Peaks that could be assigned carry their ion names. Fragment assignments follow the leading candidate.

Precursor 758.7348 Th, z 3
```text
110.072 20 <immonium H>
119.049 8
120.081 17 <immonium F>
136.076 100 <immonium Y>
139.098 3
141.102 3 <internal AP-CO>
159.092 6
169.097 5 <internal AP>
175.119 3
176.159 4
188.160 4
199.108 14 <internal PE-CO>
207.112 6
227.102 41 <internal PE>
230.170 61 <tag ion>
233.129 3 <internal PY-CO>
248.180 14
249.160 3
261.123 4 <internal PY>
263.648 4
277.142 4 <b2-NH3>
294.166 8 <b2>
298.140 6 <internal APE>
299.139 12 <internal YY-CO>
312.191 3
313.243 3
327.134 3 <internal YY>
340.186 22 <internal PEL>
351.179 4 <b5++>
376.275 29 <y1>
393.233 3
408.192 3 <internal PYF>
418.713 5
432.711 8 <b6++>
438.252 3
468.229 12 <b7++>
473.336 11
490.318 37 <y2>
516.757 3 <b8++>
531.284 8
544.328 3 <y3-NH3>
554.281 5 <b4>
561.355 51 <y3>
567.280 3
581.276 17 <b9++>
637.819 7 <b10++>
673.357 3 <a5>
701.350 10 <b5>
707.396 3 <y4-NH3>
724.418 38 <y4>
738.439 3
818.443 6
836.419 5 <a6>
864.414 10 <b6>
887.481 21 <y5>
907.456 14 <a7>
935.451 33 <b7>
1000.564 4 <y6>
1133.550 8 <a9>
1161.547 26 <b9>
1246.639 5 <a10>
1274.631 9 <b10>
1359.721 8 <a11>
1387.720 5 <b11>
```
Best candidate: RHPYFYAPELLYYANK[TMT6plex] - 99%
Modified residues: a TMT 6/10/11-plex tag on K16; Calculated monoisotopic mass: 2273.1836 Da; Intensity explained: 87%; Species: Bos taurus; Neutral mass: 2273.183 Da; Residues whose order the peaks leave open: R1-H2, P3-Y4

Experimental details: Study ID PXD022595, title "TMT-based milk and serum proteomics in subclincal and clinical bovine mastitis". The sample derives from Bos taurus. Sample details: material: serum. The digestion used trypsin. MS/MS acquired on Q Exactive.